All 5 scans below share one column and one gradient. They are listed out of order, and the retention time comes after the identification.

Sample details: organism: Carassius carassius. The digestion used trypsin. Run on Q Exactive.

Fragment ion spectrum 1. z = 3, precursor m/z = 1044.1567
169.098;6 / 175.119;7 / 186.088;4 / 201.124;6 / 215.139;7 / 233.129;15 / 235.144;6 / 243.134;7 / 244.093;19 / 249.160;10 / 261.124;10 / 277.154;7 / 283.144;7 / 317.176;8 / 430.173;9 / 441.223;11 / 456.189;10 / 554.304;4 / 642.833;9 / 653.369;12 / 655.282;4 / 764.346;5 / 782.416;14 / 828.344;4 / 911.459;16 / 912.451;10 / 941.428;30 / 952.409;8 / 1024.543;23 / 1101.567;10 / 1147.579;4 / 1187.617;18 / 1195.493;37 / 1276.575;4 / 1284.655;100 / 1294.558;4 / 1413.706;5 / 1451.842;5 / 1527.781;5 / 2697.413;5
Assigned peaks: [(175.119, "y1+"), (441.223, "y3+"), (554.304, "y4+"), (653.369, "y5+"), (782.416, "y6+"), (911.459, "y7+"), (1024.543, "y8+"), (1187.617, "y9+"), (1284.655, "y10+"), (642.833, "y10++"), (1413.706, "y11+"), (244.093, "b2+"), (430.173, "b3+"), (1195.493, "b9+"), (1294.558, "b10+"), (215.139, "int(LE-CO)"), (233.129, "int(PY-CO)"), (243.134, "int(LE)"), (249.160, "int(YL-CO)"), (261.124, "int(PY)"), (277.154, "int(YL)")]
Leading candidate: DQWTKYEEDVFYLEPYLEEVIHER, 99%
RT (min): 162.2

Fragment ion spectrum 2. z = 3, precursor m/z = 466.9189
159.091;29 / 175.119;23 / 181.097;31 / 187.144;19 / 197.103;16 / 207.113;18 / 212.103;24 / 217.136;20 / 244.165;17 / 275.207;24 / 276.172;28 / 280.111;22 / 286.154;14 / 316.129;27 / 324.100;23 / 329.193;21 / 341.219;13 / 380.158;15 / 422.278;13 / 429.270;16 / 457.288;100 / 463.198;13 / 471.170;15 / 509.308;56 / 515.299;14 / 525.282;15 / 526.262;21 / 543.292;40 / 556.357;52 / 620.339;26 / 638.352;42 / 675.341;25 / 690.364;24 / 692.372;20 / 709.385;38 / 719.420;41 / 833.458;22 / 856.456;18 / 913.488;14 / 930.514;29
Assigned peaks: [(275.207, "y2+"), (422.278, "y3+"), (509.308, "y4+"), (638.352, "y5+"), (709.385, "y6+"), (856.456, "y7+"), (543.292, "b4+"), (690.364, "b5+"), (620.339, "y5-H2O+"), (525.282, "b4-H2O+"), (526.262, "b4-NH3+"), (515.299, "a4+"), (463.198, "int(WEF)"), (159.091, "immonium W")]
Leading candidate: KVWEFAESFKK, 99%
Probable second peptide in the scan: YC[Carbamidomethyl]FPNYVGRPK, charge 3, m/z 467.56; its peaks: y2+ 244.165, b2+ 324.100, y4+ 457.288, b3+ 471.170, y5+ 556.357, y6+ 719.420, y7+ 833.458, y8+ 930.514
RT (min): 46.0

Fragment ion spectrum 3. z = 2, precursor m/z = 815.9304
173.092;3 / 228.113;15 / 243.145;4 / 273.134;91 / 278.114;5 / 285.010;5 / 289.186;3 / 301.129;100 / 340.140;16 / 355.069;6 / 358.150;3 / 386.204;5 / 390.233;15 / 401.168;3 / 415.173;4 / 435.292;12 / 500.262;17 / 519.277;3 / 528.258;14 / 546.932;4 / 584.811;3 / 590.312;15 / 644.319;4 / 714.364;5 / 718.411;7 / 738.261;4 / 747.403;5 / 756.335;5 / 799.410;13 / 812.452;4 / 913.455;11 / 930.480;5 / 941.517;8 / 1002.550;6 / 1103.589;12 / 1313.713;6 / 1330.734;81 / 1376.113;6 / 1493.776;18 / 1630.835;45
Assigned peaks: [(289.186, "y3+"), (390.233, "y4+"), (519.277, "y5+"), (590.312, "y6+"), (718.411, "y7+"), (1002.550, "y10+"), (1103.589, "y11+"), (1330.734, "y14+"), (1493.776, "y15+"), (747.403, "y15++"), (301.129, "b2+"), (358.150, "b3+"), (415.173, "b4+"), (528.258, "b5+"), (799.410, "b8+"), (913.455, "b9+"), (1313.713, "y14-NH3+"), (340.140, "b3-H2O+"), (273.134, "a2+"), (500.262, "a5+"), (173.092, "int(TA)"), (243.145, "int(NK)"), (278.114, "int(YGG)"), (386.204, "int(TGLN)")]
Leading candidate: HYGGLTGLNKAETAAK, 99%
RT (min): 19.1

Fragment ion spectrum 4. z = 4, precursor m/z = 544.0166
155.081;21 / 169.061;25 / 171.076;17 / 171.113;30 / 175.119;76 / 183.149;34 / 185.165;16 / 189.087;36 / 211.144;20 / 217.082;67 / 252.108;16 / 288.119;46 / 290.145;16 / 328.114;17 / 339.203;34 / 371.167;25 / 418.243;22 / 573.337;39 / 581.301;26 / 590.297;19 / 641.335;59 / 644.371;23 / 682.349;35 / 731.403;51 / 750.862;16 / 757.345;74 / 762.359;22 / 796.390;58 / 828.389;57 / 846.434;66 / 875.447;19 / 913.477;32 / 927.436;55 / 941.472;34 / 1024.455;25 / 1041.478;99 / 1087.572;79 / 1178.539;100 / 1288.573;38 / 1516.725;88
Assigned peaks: [(175.119, "y1+"), (290.145, "y2+"), (418.243, "y3+"), (581.301, "y4+"), (682.349, "y5+"), (796.390, "y6+"), (927.436, "y7+"), (1041.478, "y8+"), (1178.539, "y9+"), (1516.725, "y12+"), (171.113, "b2+"), (1024.455, "y8-NH3+"), (1288.573, "y10-H2O+"), (183.149, "int(PL-CO)"), (189.087, "int(SE-CO)"), (211.144, "int(PL)"), (217.082, "int(SE)"), (252.108, "int(HN)"), (288.119, "int(SEA)"), (339.203, "int(PLQ)")]
Leading candidate: LGQSEAAPLQHNMNTYKDR, 99%
RT (min): 24.2

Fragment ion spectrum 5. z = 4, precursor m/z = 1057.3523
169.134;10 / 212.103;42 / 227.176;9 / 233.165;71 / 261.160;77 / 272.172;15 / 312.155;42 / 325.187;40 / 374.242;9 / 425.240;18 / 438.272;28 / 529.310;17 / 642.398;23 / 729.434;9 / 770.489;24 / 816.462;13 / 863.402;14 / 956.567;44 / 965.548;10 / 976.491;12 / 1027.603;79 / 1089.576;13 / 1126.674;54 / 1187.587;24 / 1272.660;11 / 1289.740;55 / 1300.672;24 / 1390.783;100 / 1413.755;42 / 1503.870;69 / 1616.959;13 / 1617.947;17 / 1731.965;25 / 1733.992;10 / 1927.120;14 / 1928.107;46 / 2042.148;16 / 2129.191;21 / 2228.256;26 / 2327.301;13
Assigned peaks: [(272.172, "y2+"), (529.310, "y5+"), (642.398, "y6+"), (770.489, "y7+"), (956.567, "y8+"), (1027.603, "y9+"), (1126.674, "y10+"), (1289.740, "y11+"), (1390.783, "y12+"), (1503.870, "y13+"), (1616.959, "y14+"), (1731.965, "y15+"), (1928.107, "y17+"), (2042.148, "y18+"), (2129.191, "y19+"), (2228.256, "y20+"), (2327.301, "y21+"), (261.160, "b2+"), (374.242, "b3+"), (233.165, "a2+"), (212.103, "int(PN)"), (227.176, "int(II)"), (312.155, "int(PVD)"), (325.187, "int(IPN)"), (425.240, "int(PVDI)"), (438.272, "int(IIPN)"), (729.434, "int(PNIIKY)")]
Leading candidate: FIIPNIIKYSPNC[Carbamidomethyl]ILLVVSNPVDILTYVAWKLSGLPR, 99%
RT (min): 168.4